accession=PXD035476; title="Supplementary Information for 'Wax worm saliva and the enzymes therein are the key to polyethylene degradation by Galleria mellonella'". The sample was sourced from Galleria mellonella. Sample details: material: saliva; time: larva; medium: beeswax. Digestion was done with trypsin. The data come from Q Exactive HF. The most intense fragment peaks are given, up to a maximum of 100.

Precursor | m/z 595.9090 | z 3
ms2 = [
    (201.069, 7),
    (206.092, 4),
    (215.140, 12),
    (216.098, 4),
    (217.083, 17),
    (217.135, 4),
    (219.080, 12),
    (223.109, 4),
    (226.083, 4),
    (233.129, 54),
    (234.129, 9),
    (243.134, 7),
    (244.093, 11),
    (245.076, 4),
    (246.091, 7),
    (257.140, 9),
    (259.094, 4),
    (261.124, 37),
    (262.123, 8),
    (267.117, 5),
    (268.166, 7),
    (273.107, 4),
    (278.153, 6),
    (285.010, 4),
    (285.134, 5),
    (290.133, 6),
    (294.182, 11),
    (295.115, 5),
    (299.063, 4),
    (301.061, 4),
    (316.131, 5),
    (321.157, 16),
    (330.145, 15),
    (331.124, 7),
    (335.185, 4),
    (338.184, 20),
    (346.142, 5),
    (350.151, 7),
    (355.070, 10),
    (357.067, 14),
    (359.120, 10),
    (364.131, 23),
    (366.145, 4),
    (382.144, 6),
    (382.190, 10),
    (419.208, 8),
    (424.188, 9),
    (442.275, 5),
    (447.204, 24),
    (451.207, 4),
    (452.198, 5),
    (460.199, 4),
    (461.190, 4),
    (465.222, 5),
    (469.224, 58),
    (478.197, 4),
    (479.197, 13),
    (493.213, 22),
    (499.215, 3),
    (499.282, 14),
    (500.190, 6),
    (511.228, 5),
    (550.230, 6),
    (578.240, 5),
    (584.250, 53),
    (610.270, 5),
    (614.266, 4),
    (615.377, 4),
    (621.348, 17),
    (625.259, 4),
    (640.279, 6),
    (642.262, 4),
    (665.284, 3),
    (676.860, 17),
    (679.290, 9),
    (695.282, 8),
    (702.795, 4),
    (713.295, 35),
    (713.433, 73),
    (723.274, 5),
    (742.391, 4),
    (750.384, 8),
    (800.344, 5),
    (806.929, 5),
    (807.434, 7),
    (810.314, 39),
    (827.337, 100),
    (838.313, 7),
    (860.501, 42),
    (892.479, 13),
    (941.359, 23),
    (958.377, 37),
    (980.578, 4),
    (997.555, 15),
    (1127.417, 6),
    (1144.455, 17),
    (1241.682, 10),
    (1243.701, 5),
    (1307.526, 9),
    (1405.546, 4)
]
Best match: MSYPYWMNEDMYR - 0.99
PTMs: none; Elemental formula: C80H108N18O23S3; Monoisotopic mass: 1784.6997 Da; Error: +3.1 ppm; Explained intensity: 50%; Bond coverage: 10 of 12; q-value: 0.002; Source protein: Basic juvenile hormone-suppressible protein 1 (LOC113509921, A0A6J1WF64); Position in protein: 250-262; Taxon: Galleria mellonella; Precursor neutral mass: 1784.705 Da; Peptide ends: one end was not made by the enzyme
Ion assignments:
| m/z | ion |
|---|---|
| 338.184 | y2 |
| 469.224 | y3 |
| 584.250 | y4 |
| 713.295 | y5 |
| 827.337 | y6 |
| 958.377 | y7 |
| 1144.455 | y8 |
| 1307.526 | y9 |
| 702.795 | y10^2 |
| 219.080 | b2 |
| 382.144 | b3 |
| 479.197 | b4 |
| 642.262 | b5 |
| 321.157 | y2-NH3 |
| 452.198 | y3-NH3 |
| 695.282 | y5-H2O |
| 201.069 | b2-H2O |
| 364.131 | b3-H2O |
| 461.190 | b4-H2O |
| 614.266 | a5 |
| 216.098 | NE-CO internal |
| 217.083 | ED-CO internal |
| 226.083 | NE-H2O internal |
| 233.129 | YP-CO internal |
| 244.093 | NE internal |
| 245.076 | ED internal |
| 246.091 | MN internal |
| 261.124 | YP internal |
| 350.151 | YW internal |
| 359.120 | NED internal |
| 424.188 | YPY internal |
| 447.204 | PYW internal |
| 610.270 | YPYW internal |